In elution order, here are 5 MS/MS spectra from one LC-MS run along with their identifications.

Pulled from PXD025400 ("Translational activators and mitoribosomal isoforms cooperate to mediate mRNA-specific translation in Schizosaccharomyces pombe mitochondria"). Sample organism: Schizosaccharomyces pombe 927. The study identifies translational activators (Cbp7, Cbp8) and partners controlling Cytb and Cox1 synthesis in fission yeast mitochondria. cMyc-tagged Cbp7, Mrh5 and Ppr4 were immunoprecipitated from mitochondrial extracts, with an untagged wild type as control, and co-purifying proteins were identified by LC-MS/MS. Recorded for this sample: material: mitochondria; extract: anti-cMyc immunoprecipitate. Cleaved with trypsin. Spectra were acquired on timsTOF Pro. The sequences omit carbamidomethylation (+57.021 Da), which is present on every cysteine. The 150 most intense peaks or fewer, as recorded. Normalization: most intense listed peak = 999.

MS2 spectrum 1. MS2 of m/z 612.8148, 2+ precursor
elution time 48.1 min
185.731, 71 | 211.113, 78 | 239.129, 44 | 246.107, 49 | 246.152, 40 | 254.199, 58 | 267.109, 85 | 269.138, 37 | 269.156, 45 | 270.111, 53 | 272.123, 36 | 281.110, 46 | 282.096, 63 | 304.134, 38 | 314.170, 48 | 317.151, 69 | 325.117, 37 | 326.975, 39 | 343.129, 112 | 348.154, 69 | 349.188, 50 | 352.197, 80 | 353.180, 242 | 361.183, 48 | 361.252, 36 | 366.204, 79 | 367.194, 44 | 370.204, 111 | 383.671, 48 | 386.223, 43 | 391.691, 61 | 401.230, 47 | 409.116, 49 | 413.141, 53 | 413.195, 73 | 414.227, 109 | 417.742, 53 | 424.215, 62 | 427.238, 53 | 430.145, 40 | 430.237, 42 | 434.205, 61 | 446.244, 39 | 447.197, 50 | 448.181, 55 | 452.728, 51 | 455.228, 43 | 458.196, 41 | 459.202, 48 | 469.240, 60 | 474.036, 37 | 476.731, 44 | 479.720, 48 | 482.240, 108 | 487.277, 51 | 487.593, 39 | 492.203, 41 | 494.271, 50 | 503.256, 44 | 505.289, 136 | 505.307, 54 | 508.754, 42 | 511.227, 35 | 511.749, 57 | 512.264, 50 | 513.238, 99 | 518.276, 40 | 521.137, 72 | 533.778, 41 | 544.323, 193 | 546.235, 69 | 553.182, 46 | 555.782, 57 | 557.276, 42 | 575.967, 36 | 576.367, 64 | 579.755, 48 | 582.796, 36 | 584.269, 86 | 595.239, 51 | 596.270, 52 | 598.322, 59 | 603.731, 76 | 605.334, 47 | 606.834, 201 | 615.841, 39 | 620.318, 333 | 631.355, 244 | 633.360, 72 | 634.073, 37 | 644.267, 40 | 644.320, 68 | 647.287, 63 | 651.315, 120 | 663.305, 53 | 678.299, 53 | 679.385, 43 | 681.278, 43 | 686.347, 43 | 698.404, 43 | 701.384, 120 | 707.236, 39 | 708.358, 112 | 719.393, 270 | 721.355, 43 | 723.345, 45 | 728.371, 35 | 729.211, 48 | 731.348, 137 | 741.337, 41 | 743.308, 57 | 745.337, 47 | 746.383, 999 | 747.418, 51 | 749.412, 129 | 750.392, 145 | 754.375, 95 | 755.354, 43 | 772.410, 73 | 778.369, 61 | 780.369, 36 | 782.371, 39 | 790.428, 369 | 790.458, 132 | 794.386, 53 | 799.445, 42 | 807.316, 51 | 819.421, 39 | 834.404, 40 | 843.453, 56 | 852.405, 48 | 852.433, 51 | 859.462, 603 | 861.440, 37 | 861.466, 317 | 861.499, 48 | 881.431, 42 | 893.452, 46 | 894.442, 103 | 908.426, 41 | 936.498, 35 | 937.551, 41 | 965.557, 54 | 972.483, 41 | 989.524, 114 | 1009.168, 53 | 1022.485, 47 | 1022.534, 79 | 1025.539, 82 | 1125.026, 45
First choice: TTYLDSLQQR, confident
Elemental formula: C52H85N15O19
Intensity explained: 20%
Order taken from the database: Q8-R10
Peak identities: b3-18 = 348.154, y7(2+) = 430.237, y8-17(2+) = 503.256, y4 = 544.323, y5 = 631.355, b6-18 = 663.305, y6-18 = 728.371, y6 = 746.383, b7 = 794.386, y7 = 859.462, y8 = 1022.534

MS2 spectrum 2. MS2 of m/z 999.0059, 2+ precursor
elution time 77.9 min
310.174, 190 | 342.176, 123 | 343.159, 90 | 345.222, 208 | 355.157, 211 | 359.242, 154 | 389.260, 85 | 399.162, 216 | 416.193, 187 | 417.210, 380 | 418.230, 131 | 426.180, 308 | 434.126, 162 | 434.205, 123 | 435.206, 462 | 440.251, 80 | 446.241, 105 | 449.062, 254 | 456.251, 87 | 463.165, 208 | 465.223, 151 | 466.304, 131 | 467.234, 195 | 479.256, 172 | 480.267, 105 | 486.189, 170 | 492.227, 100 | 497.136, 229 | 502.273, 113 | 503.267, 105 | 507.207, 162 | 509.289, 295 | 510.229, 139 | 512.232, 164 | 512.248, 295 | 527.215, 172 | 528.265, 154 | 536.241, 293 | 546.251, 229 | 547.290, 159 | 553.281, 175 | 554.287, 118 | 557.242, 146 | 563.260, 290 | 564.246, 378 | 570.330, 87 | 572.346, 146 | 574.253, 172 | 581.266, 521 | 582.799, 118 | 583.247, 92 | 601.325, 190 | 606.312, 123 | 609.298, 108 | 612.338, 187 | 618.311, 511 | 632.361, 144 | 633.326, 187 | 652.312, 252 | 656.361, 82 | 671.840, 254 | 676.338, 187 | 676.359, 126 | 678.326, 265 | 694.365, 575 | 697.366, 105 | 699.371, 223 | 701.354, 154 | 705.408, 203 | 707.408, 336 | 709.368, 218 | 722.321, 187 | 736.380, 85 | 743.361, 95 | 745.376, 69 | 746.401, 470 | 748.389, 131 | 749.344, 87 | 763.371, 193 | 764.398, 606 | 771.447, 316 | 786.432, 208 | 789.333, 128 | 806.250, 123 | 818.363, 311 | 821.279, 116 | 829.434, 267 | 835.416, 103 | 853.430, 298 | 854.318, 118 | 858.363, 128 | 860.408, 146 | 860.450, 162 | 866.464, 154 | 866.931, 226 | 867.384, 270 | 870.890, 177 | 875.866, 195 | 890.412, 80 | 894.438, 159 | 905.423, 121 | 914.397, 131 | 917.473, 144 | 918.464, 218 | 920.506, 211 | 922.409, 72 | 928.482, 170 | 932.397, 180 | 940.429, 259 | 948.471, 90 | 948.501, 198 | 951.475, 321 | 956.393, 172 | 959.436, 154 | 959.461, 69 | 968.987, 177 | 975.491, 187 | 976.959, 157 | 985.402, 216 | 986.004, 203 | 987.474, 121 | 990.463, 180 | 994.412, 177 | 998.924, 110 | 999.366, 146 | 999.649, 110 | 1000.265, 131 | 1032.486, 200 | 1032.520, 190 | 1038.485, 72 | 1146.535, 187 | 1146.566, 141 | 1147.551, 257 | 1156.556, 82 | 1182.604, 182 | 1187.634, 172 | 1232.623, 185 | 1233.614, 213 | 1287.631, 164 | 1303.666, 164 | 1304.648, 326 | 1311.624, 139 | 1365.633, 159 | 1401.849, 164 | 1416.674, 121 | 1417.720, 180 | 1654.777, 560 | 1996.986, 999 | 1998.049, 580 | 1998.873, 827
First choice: FANTFIASIDGNSSNIPTK, probable
Elemental formula: C88H137N23O30
Intensity explained: 15%
Order taken from the database: F1-T4, S8-I9, N15-K19
Peak identities: b4-18 = 416.193, b4 = 434.205, a5 = 553.281, a5 iso1 = 554.287, b5-18 = 563.260, b5-17 = 564.246, y5 = 572.346, b5 = 581.266, b6-18 = 676.338, b6 = 694.365, y7 = 746.401, b8-17 = 835.416, y8 = 860.450, y9 = 917.473, b9-17 = 948.501, y10 = 1032.486, y12 = 1232.623, b12-18 = 1233.614, y13 = 1303.666

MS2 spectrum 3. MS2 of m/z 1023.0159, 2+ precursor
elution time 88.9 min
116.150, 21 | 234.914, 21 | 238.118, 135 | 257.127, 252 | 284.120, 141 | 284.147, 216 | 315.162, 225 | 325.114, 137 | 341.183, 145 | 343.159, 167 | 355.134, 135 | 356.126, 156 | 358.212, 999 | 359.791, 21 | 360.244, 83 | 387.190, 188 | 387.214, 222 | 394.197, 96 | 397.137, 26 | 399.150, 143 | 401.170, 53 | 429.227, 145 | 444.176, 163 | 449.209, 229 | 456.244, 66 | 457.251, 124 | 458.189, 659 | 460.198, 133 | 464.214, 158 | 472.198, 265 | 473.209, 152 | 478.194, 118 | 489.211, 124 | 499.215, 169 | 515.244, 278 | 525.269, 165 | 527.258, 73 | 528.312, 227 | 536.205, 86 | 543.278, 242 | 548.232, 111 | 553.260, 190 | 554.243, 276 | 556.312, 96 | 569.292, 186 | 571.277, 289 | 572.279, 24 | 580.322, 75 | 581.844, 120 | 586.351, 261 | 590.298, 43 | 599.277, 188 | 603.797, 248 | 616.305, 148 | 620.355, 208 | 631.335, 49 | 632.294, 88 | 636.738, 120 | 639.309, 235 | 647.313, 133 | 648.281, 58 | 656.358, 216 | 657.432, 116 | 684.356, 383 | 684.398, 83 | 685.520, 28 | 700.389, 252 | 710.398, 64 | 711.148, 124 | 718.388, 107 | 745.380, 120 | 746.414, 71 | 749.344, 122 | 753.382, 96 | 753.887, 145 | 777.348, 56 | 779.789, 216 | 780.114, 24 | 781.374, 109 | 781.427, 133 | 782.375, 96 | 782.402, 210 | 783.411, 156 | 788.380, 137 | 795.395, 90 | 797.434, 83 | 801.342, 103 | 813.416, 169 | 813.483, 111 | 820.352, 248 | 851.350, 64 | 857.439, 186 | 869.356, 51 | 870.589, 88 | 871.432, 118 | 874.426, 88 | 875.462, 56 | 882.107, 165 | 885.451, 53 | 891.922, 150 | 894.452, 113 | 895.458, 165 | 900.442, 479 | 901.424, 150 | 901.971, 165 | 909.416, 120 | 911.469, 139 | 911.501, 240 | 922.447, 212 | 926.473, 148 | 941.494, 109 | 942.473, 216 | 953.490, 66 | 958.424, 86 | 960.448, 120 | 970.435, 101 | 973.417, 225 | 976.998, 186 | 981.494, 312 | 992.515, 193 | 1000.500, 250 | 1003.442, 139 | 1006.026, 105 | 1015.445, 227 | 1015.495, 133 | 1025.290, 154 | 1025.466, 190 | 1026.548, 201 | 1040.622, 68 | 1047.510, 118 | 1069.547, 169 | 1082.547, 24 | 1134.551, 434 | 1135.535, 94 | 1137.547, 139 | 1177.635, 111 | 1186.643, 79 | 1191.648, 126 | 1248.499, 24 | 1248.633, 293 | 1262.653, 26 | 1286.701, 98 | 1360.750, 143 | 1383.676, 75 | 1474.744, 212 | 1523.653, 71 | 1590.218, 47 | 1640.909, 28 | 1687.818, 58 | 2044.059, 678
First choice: NEVDIINISFGEDAGIPNK, confident
Elemental formula: C89H141N23O32
Intensity explained: 28%
Order taken from the database: N1-V3, N7-I8, G11-A14, G15-I16, P17-K19
Peak identities: a3 = 315.162, y3-17 = 341.183, b3 = 343.159, y3 = 358.212, int. DIIN = 456.244, b4 = 458.189, y10-18(2+) = 515.244, y5 = 528.312, a5 = 543.278, b5-18 = 553.260, b5-17 = 554.243, b5 = 571.277, b5 iso1 = 572.279, a6 = 656.358, b6 = 684.356, b7-17 = 781.374, b7-17 iso1 = 782.375, b8-17 = 894.452, y9 = 900.442, b8 = 911.469, b9-17 = 981.494, y10 = 1047.510, y11 = 1134.551, y14 = 1474.744, b16 = 1687.818

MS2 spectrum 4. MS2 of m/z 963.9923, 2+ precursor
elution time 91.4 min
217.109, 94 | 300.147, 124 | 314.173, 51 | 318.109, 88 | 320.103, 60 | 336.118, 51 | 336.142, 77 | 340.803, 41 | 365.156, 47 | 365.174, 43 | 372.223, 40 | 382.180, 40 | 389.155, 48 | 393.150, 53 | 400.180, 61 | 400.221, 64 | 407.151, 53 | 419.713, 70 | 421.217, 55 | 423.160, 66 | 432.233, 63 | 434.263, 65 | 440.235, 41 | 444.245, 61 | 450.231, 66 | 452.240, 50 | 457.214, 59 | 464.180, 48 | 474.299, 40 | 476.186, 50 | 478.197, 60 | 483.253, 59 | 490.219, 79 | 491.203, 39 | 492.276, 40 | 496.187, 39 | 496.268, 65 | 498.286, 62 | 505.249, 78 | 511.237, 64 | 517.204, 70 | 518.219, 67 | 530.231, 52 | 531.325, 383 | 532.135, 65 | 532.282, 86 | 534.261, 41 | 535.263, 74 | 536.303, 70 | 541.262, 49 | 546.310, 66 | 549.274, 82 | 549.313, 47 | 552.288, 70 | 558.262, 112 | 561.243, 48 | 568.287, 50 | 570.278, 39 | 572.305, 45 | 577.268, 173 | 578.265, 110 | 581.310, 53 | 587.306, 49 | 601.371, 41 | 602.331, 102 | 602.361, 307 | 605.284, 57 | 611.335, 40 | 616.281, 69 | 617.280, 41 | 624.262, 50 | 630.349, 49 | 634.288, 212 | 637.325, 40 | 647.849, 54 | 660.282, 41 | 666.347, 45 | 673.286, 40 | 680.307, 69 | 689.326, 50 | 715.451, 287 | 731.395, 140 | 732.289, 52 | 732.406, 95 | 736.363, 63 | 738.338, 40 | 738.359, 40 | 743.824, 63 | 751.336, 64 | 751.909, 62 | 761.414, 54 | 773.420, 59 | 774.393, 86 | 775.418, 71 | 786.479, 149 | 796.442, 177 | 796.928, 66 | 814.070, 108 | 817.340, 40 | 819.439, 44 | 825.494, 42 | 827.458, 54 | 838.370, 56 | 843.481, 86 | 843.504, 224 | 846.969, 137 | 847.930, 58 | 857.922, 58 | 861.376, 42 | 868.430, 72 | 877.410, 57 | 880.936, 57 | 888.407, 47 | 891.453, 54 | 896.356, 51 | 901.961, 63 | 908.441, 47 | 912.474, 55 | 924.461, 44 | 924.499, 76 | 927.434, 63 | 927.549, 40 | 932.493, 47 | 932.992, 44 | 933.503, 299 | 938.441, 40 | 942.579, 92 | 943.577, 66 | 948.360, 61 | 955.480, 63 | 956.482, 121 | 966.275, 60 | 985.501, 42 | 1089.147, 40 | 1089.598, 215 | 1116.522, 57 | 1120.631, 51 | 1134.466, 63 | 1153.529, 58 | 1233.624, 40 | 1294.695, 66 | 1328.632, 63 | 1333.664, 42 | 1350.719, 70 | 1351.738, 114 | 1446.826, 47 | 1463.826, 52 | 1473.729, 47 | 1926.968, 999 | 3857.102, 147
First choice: SM(ox)TAGLGGFM(ox)VGALAGSVLR, confident
Elemental formula: C82H139N23O26S2
Intensity explained: 37%
Order taken from the database: S1-M2, A4-G5, G8-F9, S17-R20
Peak identities: b3-18 = 318.109, b3 = 336.118, b4-18 = 389.155, b5-64 = 400.180, b5 = 464.180, y4 = 474.299, y5 = 531.325, y11-18(2+) = 536.303, a6 = 549.274, b6 = 577.268, y6 = 602.361, b7-18 = 616.281, b7-18 iso1 = 617.280, b7 = 634.288, b8-18 = 673.286, y7 = 715.451, y16-18(2+) = 751.909, y8 = 786.479, y17(2+) = 796.442, y9-18 = 825.494, b9 = 838.370, y9 = 843.504, y18(2+) = 846.969, y10 = 942.579, y10 iso1 = 943.577, parent-17(2+) = 955.480, y11 = 1089.598, y14 = 1350.719, y15 = 1463.826, parent = 1926.968

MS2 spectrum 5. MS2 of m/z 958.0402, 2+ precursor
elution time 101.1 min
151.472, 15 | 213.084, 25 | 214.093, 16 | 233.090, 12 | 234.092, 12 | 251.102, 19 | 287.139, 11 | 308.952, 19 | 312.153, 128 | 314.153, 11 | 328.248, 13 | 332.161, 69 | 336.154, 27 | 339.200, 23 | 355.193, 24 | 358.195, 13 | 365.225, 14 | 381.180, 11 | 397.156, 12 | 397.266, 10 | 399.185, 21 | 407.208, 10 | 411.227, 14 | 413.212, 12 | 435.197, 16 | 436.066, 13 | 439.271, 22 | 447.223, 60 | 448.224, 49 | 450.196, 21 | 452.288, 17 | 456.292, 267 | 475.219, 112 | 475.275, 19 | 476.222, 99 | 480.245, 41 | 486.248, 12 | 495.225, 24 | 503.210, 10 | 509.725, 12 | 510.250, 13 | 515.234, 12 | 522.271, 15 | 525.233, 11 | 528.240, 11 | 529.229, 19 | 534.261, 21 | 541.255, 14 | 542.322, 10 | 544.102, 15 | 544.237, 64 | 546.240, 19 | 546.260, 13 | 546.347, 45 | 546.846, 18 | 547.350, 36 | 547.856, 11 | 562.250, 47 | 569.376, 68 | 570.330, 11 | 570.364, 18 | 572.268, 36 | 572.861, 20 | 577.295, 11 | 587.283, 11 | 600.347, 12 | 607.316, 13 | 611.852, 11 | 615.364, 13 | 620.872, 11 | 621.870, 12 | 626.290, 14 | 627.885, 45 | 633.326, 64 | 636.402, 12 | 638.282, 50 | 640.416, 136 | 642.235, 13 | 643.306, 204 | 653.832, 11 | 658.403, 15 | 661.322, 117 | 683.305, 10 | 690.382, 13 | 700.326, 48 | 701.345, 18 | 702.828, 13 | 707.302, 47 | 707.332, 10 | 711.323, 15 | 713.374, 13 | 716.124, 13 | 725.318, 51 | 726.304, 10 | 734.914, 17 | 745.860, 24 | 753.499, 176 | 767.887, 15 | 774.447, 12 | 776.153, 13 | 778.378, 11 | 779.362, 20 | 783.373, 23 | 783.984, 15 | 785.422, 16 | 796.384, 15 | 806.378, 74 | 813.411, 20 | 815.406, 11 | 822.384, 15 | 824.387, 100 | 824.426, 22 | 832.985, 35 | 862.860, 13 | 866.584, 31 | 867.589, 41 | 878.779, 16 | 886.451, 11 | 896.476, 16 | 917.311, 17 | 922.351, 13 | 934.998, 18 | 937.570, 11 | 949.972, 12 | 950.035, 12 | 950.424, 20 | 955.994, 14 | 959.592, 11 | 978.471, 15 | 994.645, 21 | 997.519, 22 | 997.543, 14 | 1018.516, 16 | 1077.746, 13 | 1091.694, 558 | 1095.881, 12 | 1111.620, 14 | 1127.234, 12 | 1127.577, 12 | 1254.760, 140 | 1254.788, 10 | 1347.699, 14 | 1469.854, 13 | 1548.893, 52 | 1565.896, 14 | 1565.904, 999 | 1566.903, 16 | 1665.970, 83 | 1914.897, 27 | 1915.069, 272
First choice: YSVPDVYPQLLALPIAR, confident
Elemental formula: C91H143N21O24
Intensity explained: 68%
Order taken from the database: Y1-S2, P14-R17
Peak identities: b2-18 = 233.090, b2 = 251.102, int. VPD = 312.153, b3-18 = 332.161, int. PQL = 339.200, int. SVPD = 399.185, int. VPDV = 411.227, y4-17 = 439.271, b4 = 447.223, int. PQLL = 452.288, y4 = 456.292, int. PDVY = 475.219, b5-18 = 544.237, y10(2+) = 546.347, y10(2+) iso1 = 546.846, b5 = 562.250, y5 = 569.376, int. PDVYP = 572.268, y11(2+) = 627.885, a6 = 633.326, y6 = 640.416, b6-18 = 643.306, b6 = 661.322, int. PDVYPQ = 700.326, y7 = 753.499, y14-18(2+) = 774.447, a7 = 796.384, b7-18 = 806.378, b7 = 824.387, y15(2+) = 832.985, y8 = 866.584, y9 = 994.645, y10 = 1091.694, y11 = 1254.760, y14-17 = 1548.893, y14 = 1565.904, y14 iso1 = 1566.903, parent = 1915.069